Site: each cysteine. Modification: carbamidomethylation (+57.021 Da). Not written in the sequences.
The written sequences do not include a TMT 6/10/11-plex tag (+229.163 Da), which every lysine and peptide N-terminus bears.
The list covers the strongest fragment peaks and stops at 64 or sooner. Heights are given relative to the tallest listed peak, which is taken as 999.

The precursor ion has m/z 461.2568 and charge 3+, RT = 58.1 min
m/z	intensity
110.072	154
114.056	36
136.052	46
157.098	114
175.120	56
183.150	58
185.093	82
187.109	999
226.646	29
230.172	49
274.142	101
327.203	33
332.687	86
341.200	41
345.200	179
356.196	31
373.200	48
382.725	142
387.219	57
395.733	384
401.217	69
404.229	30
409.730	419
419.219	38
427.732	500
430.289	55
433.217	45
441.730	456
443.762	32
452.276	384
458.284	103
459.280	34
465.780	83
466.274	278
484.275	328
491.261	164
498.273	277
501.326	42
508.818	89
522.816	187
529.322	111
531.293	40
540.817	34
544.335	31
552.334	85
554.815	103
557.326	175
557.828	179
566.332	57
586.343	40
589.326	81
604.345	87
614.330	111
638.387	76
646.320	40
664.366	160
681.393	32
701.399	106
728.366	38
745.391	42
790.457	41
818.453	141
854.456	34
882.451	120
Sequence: DRPM(ox)HILSPA
How sure: highly likely
Not ruled out: DRP(ox)MHILSPA (less likely)
Calculated monoisotopic mass: 1380.7387 Da | Error: +7.2 ppm | Matched intensity: 39% | Bonds covered: 6 of 9 | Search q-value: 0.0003 | Protein: 4Fe-4S ferredoxin-type domain-containing protein (Dhaf_2910, B8FYL0) | Residues: 144-153 | Neutral mass: 1380.749 Da | Specificity: one end was not made by the enzyme | Residues whose order the peaks leave open: R2-M4, P9-A10
Fragment assignments under the best match:
110.072	154	immonium H
114.056	36	n/a
136.052	46	n/a
157.098	114	n/a
175.120	56	n/a
183.150	58	n/a
185.093	82	n/a
187.109	999	y2
226.646	29	n/a
230.172	49	cleaved tag
274.142	101	y3
327.203	33	n/a
332.687	86	n/a
341.200	41	n/a
345.200	179	b1
356.196	31	n/a
373.200	48	b4(2+)
382.725	142	n/a
387.219	57	n/a
395.733	384	n/a
401.217	69	n/a
404.229	30	n/a
409.730	419	n/a
419.219	38	n/a
427.732	500	n/a
430.289	55	n/a
433.217	45	b5-17(2+)
441.730	456	b5(2+)
443.762	32	n/a
452.276	384	n/a
458.284	103	n/a
459.280	34	n/a
465.780	83	n/a
466.274	278	n/a
484.275	328	b2-17
491.261	164	n/a
498.273	277	b6(2+)
501.326	42	n/a
508.818	89	n/a
522.816	187	n/a
529.322	111	n/a
531.293	40	n/a
540.817	34	n/a
544.335	31	n/a
552.334	85	n/a
554.815	103	b7(2+)
557.326	175	n/a
557.828	179	n/a
566.332	57	n/a
586.343	40	n/a
589.326	81	b8-18(2+)
604.345	87	n/a
614.330	111	n/a
638.387	76	n/a
646.320	40	n/a
664.366	160	n/a
681.393	32	b4-64
701.399	106	n/a
728.366	38	b4-17
745.391	42	b4
790.457	41	n/a
818.453	141	b5-64
854.456	34	a5
882.451	120	b5

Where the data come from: Species of origin: Desulfitobacterium hafniense DCB-2. Recorded for this sample: strain: DCB-2; material: cells; extract: OFF-Gel peptide fraction; fraction: 09. Cleavage enzyme: trypsin. For these measurements the instrument was Orbitrap Fusion Lumos and fragmentation was done by HCD.